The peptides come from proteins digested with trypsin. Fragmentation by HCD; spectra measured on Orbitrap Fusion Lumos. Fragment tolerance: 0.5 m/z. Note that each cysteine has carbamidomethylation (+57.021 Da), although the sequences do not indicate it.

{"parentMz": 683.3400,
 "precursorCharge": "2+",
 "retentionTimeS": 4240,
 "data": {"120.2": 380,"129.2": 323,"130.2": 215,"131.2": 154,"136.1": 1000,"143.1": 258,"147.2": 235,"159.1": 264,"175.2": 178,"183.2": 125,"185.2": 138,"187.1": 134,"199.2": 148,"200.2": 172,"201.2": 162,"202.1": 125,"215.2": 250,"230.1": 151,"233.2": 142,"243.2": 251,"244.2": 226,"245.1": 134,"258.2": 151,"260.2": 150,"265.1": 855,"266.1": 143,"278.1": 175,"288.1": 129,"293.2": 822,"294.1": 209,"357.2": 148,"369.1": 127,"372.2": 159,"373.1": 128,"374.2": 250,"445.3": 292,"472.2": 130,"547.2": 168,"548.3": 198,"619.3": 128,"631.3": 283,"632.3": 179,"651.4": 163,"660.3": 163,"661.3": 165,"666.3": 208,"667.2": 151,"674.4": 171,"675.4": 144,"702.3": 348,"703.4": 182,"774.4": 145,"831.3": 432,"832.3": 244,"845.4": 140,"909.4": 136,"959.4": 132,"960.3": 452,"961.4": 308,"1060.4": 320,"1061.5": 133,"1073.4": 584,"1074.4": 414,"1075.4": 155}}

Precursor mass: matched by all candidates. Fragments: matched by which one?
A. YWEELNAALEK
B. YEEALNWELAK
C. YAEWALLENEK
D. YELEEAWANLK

YELEEAWANLK, listed as D.

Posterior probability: 99%
Fragment assignments: 129.2 = y1-H2O | 147.2 = y1 | 159.1 = imm. W | 243.2 = y2-NH3 | 260.2 = y2 | 265.1 = a2 | 293.2 = b2 | 357.2 = y3-NH3 | 374.2 = y3 | 445.3 = y4 | 631.3 = y5 | 674.4 = precursor-H2O++ | 702.3 = y6 | 703.4 = y6 isotope | 831.3 = y7 | 832.3 = y7 isotope | 960.3 = y8 | 961.4 = y8 isotope | 1073.4 = y9 | 1074.4 = y9 isotope